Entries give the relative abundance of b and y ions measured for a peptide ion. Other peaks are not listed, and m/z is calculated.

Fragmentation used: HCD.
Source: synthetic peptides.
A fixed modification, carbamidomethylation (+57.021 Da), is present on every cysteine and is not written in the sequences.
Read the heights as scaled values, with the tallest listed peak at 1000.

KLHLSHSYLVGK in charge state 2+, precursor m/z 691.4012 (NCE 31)
```text
(147.113 : 232) [y1]
(204.134 : 853) [y2]
(242.186 : 92) [b2]
(303.203 : 399) [y3]
(379.245 : 234) [b3]
(402.224 : 55) [y7(2+)]
(402.230 : 55) [b7(2+)]
(416.287 : 92) [y4]
(483.761 : 339) [b8(2+)]
(492.329 : 178) [b4]
(540.303 : 411) [b9(2+)]
(570.812 : 1000) [y10(2+)]
(579.350 : 126) [y5]
(579.361 : 126) [b5]
(589.838 : 202) [b10(2+)]
(618.348 : 96) [b11(2+)]
(627.354 : 305) [y11(2+)]
(666.382 : 139) [y6]
(716.420 : 108) [b6]
(803.441 : 244) [y7]
(803.452 : 244) [b7]
(890.473 : 552) [y8]
(966.516 : 149) [b8]
(1003.557 : 358) [y9]
(1079.600 : 384) [b9]
(1140.616 : 202) [y10]
(1178.668 : 356) [b10]
(1235.690 : 70) [b11]
(1253.700 : 91) [y11]
```

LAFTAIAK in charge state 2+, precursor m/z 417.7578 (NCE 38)
```text
(147.113 : 1000) [y1]
(185.128 : 926) [b2]
(218.150 : 912) [y2]
(331.234 : 502) [y3]
(402.271 : 400) [y4]
(503.319 : 446) [y5]
(650.387 : 444) [y6]
(721.424 : 297) [y7]
```

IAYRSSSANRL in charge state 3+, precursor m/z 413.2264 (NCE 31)
```text
(185.128 : 38) [b2]
(402.246 : 20) [y3]
(445.744 : 22) [y8(2+)]
(473.283 : 27) [y4]
(527.275 : 397) [y9(2+)]
(553.789 : 44) [b10(2+)]
(560.315 : 27) [y5]
(562.794 : 1000) [y10(2+)]
(647.347 : 39) [y6]
(734.379 : 116) [y7]
```

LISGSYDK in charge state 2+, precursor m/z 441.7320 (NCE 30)
```text
(147.113 : 46) [y1]
(227.175 : 146) [b2]
(262.140 : 40) [y2]
(314.207 : 11) [b3]
(385.190 : 10) [y7(2+)]
(425.203 : 36) [y3]
(512.235 : 19) [y4]
(569.257 : 56) [y5]
(656.289 : 1000) [y6]
(769.373 : 110) [y7]
```

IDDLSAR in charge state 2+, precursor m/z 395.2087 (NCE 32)
```text
(175.119 : 238) [y1]
(229.118 : 111) [b2]
(246.156 : 30) [y2]
(333.188 : 175) [y3]
(344.145 : 95) [b3]
(446.272 : 457) [y4]
(561.299 : 659) [y5]
(676.326 : 1000) [y6]
```

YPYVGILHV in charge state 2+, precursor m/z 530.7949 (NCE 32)
```text
(118.086 : 25) [y1]
(255.145 : 773) [y2]
(261.123 : 685) [b2]
(368.229 : 277) [y3]
(424.187 : 157) [b3]
(449.263 : 1000) [y8(2+)]
(472.255 : 48) [b8(2+)]
(481.313 : 38) [y4]
(523.255 : 60) [b4]
(538.335 : 646) [y5]
(580.277 : 17) [b5]
(637.403 : 701) [y6]
(693.361 : 88) [b6]
(800.466 : 713) [y7]
(806.445 : 80) [b7]
(897.519 : 244) [y8]
```

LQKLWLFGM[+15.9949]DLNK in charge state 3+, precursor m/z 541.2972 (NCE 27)
```text
(147.113 : 89) [y1]
(242.150 : 193) [b2]
(261.156 : 129) [y2]
(318.655 : 15) [y5(2+)]
(335.208 : 110) [b5(2+)]
(347.165 : 67) [y6(2+)]
(370.245 : 73) [b3]
(374.240 : 104) [y3]
(391.750 : 198) [b6(2+)]
(420.700 : 476) [y7(2+)]
(465.284 : 64) [b7(2+)]
(477.242 : 54) [y8(2+)]
(483.329 : 85) [b4]
(489.267 : 124) [y4]
(570.281 : 27) [y9(2+)]
(624.826 : 29) [b10(2+)]
(636.302 : 133) [y5]
(669.408 : 270) [b5]
(690.871 : 483) [y11(2+)]
(693.324 : 1000) [y6]
(754.900 : 210) [y12(2+)]
(782.492 : 282) [b6]
(840.392 : 908) [y7]
(929.561 : 32) [b7]
(953.476 : 153) [y8]
(1139.555 : 58) [y9]
(1252.639 : 37) [y10]
```

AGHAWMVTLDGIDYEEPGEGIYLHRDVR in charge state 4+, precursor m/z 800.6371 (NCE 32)
```text
(129.066 : 43) [b2]
(175.119 : 368) [y1]
(266.125 : 121) [b3]
(274.187 : 987) [y2]
(337.162 : 122) [b4]
(471.253 : 75) [y12(3+)]
(484.245 : 52) [b9(2+)]
(523.241 : 149) [b5]
(541.758 : 60) [b10(2+)]
(564.817 : 133) [y9(2+)]
(570.269 : 65) [b11(2+)]
(654.282 : 310) [b6]
(706.376 : 1000) [y12(2+)]
(753.350 : 360) [b7]
(770.897 : 401) [y13(2+)]
(835.418 : 513) [y14(2+)]
(854.398 : 214) [b8]
(916.950 : 476) [y15(2+)]
(967.482 : 92) [b9]
(974.463 : 844) [y16(2+)]
(1031.005 : 90) [y17(2+)]
(1059.516 : 219) [y18(2+)]
(1082.509 : 109) [b10]
(1117.030 : 132) [y19(2+)]
(1139.530 : 324) [b11]
```

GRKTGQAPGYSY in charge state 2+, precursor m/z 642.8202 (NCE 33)
```text
(182.081 : 348) [y1]
(214.130 : 37) [b2]
(269.113 : 490) [y2]
(342.225 : 28) [b3]
(350.198 : 35) [b7(2+)]
(398.725 : 48) [b8(2+)]
(427.236 : 169) [b9(2+)]
(432.177 : 44) [y3]
(443.272 : 21) [b4]
(489.198 : 16) [y4]
(508.767 : 392) [b10(2+)]
(552.283 : 291) [b11(2+)]
(586.251 : 546) [y5]
(628.353 : 283) [b6]
(657.288 : 81) [y6]
(699.390 : 1000) [b7]
(796.442 : 38) [b8]
(853.464 : 238) [b9]
(1016.527 : 224) [b10]
(1071.510 : 11) [y10]
(1103.559 : 28) [b11]
```

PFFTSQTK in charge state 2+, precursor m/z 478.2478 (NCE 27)
```text
(147.113 : 194) [y1]
(245.128 : 505) [b2]
(248.160 : 76) [y2]
(392.197 : 77) [b3]
(429.721 : 32) [y7(2+)]
(463.251 : 103) [y4]
(493.245 : 45) [b4]
(564.299 : 291) [y5]
(580.277 : 30) [b5]
(711.367 : 1000) [y6]
(858.436 : 589) [y7]
```